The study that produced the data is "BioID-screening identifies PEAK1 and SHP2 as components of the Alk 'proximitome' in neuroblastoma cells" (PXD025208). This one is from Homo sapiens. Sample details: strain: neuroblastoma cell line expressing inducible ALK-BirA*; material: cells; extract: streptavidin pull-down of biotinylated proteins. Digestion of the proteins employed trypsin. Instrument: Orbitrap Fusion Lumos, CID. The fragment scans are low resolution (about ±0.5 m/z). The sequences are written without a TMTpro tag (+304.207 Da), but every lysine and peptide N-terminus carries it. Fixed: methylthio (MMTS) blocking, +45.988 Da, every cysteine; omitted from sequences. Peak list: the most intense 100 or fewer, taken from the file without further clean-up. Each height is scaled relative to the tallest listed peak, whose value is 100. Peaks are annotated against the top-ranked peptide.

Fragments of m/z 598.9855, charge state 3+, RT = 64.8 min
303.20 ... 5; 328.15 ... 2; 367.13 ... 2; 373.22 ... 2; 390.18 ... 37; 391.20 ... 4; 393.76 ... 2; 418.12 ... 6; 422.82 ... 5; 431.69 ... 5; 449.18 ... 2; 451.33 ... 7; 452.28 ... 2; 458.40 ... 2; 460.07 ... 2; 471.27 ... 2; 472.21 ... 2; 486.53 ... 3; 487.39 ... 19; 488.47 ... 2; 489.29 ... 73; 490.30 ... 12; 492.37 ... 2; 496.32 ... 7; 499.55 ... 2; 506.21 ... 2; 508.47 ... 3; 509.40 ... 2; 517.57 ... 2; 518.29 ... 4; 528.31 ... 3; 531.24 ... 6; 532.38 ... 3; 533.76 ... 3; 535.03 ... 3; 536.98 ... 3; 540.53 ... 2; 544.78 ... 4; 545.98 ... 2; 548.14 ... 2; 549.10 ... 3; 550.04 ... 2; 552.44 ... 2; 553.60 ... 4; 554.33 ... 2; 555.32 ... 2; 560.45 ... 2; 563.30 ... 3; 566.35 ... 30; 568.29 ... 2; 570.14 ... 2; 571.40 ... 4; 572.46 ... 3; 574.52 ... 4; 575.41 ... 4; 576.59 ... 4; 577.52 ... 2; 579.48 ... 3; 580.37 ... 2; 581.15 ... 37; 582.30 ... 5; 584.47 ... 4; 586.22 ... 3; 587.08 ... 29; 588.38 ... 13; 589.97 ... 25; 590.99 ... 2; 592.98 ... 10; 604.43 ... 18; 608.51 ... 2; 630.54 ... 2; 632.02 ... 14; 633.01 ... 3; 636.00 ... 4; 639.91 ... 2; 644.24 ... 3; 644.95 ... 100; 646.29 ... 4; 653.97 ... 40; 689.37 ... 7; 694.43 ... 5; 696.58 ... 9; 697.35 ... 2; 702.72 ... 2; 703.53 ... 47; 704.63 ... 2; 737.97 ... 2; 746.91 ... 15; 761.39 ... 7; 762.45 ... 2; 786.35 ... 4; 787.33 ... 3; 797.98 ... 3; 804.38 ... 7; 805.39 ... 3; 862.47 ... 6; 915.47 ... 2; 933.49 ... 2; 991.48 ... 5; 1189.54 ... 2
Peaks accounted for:
y2: 303.20
y3: 390.18
y3 M+1: 391.20
y4-H2O: 471.27
y4-NH3: 472.21
b6-H2O²⁺: 487.39
y4: 489.29
y4 M+1: 490.30
y10-H2O²⁺: 566.35
y5: 588.38
parent-H2O³⁺: 592.98
b8²⁺: 604.43
b9-H2O²⁺: 644.95
b3: 646.29
b9²⁺: 653.97
b10²⁺: 703.53
b11²⁺: 746.91
b4: 761.39
b4 M+1: 762.45
y7: 804.38
y7 M+1: 805.39
b5: 862.47
y8: 933.49
b6: 991.48
b8-H2O: 1189.54
Rank 1: ILDDTEDTVVSQR
Match probability: 0.99
Molecular formula: C69[13C]7H128N18[15N]2O29; Theoretical neutral mass: 1793.9332 Da; Precursor error: +0.8 ppm; Intensity explained: 59%; Protein: RNA-binding protein 34 (RBM34, P42696); Position in protein: 157-169; Order not shown by the fragments: I1-D3, D7-T8, Q12-R13